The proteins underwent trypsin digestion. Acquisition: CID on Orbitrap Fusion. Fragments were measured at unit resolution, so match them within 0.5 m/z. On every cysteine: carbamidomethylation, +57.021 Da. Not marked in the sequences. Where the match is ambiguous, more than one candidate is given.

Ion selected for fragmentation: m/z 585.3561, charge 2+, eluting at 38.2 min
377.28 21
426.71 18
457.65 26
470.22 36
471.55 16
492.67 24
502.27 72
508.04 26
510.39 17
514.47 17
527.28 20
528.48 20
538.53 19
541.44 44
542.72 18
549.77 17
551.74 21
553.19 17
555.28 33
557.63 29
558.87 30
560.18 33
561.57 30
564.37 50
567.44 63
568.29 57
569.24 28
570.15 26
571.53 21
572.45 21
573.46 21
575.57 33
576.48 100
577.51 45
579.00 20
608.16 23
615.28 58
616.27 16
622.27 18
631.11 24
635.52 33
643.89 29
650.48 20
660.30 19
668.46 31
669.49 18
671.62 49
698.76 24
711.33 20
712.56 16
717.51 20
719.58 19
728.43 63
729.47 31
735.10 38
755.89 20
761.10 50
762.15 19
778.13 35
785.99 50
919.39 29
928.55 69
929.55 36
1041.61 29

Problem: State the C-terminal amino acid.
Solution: That is arginine (R).

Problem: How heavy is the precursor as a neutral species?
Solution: Subtract 1.00728 from the m/z and multiply the result by 2: 1168.698 Da.

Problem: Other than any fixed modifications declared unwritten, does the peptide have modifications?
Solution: No modification to report.

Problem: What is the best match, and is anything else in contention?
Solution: KIAEILPTER
Confidence: 99%

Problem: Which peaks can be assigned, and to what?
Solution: 502.27: y4 | 615.28: y5 | 728.43: y6 | 928.55: y8 | 1041.61: y9 | 555.28: b5 | 668.46: b6 | 650.48: b6-18 | 576.48: precursor-18^2 | 616.27: y5 13C | 669.49: b6 13C | 729.47: y6 13C | 929.55: y8 13C

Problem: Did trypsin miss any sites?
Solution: 1, C-terminal to K1.

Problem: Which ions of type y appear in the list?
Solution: y4, y5, y6, y8 and y9.